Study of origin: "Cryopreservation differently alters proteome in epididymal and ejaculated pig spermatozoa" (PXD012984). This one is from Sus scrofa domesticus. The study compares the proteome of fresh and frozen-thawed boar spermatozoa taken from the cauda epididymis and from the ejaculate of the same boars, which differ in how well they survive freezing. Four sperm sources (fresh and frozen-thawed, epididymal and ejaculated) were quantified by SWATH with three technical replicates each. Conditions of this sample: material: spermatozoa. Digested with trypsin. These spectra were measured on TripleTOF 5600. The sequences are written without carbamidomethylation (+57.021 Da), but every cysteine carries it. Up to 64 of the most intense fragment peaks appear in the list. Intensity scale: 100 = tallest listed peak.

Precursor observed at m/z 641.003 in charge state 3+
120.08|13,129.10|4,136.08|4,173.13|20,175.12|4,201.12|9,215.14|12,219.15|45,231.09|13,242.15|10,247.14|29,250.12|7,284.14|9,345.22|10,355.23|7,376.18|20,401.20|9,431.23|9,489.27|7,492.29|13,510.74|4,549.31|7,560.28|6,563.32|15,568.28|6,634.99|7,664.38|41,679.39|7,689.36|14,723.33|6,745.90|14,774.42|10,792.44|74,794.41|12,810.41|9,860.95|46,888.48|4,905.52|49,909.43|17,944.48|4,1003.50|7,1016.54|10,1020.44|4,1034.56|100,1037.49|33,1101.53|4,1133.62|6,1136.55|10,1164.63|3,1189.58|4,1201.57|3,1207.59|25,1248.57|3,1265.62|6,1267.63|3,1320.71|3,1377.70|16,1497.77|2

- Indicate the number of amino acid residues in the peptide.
  Its length is 18 residues.

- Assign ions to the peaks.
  {"794.41": "y7", "909.43": "y8", "1037.49": "y9", "1136.55": "y10", "1207.59": "y11", "1377.70": "y13", "689.36": "y13^2+", "745.90": "y14^2+", "810.41": "y15^2+", "860.95": "y16^2+", "201.12": "b2", "510.74": "y9-17^2+", "560.28": "y10-17^2+", "1189.58": "y11-18", "173.13": "a2", "634.99": "precursor-18^3+", "355.23": "internal IGIA", "401.20": "internal TEIG", "120.08": "immonium F"}

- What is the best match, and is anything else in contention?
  {"SITEIGIAVQDAEDGKFK": "99%"}

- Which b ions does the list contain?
  b2.

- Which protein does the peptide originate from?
  Maestro heat like repeat family member 2B (MROH2B, A0A8D1GKI3), residues 758 to 775; number of other genes with the same peptide: 1.